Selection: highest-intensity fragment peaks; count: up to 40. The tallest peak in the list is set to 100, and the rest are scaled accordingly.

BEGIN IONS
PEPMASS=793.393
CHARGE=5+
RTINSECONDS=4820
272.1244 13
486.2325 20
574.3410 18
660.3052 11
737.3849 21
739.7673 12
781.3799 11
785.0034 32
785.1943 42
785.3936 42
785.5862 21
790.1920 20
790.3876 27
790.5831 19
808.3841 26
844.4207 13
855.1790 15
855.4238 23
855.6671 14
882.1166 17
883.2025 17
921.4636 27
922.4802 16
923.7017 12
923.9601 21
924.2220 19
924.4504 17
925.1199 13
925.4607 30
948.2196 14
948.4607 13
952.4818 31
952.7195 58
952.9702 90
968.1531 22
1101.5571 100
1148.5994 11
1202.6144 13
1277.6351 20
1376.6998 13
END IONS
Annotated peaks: 574.34 y4, 948.46 y7 +C[Carbamidomethyl]VD, 844.42 y21(3+), 882.12 y22(3+) +L, 925.12 y23(3+) +E, 272.12 b2 +[Carbamyl]-ID, 660.31 b11(2+), 781.38 b13(2+) +LE, 968.15 b25(3+), 925.46 y23(3+) iso1
Putative peptide: [Carbamyl]-IDFQHAHGLQELEFIRGHSDTEAARLC[Carbamidomethyl]VDQWLK
Conf.: 90%
Could also be: none in contention
PTMs: carbamylation on the N-terminus and carbamidomethylation on C27
Cleavages seen: 8 of 32
From protein: E3 SUMO-protein ligase ZNF451 (ZNF451, Q9Y4E5)
Precursor neutral mass: 3961.929 Da

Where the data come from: Species of origin: Homo sapiens. Recorded for this sample: strain: U2OS; treatment: hydroxyurea; time: 24 h; extract: His10-SUMO-2 conjugate purification (denaturing). Digestion of the proteins employed trypsin. How were the ions fragmented? By HCD.